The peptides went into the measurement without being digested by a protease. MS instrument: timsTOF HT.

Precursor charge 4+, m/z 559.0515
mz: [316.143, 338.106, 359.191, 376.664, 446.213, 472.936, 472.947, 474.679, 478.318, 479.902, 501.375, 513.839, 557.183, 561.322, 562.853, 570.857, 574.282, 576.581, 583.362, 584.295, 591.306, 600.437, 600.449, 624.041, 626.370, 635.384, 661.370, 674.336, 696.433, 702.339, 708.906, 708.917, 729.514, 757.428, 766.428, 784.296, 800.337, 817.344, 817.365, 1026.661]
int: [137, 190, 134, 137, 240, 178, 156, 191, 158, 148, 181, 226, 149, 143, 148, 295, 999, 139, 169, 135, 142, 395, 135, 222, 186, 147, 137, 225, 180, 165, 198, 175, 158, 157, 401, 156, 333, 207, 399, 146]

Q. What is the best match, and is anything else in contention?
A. MRASQQDFENALNQVKLLK (0.99)

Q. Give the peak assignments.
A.
501.375	y4
600.449	y5 +V
478.318	y8 2+ +LNQ
1026.661	y9 +A
513.839	y9 2+
570.857	y10 2+ +N
635.384	y11 2+ +E
708.917	y12 2+ +F
472.947	y12 3+
766.428	y13 2+ +D
359.191	b3 +MRA
446.213	b4 +S
574.282	b5 +Q
702.339	b6 +Q
817.365	b7 +D
626.370	y11-H2O 2+
757.428	y13-H2O 2+
800.337	b7-NH3

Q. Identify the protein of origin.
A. Enoyl-CoA delta isomerase 2 (Eci2, Q9WUR2), residues 34 to 52.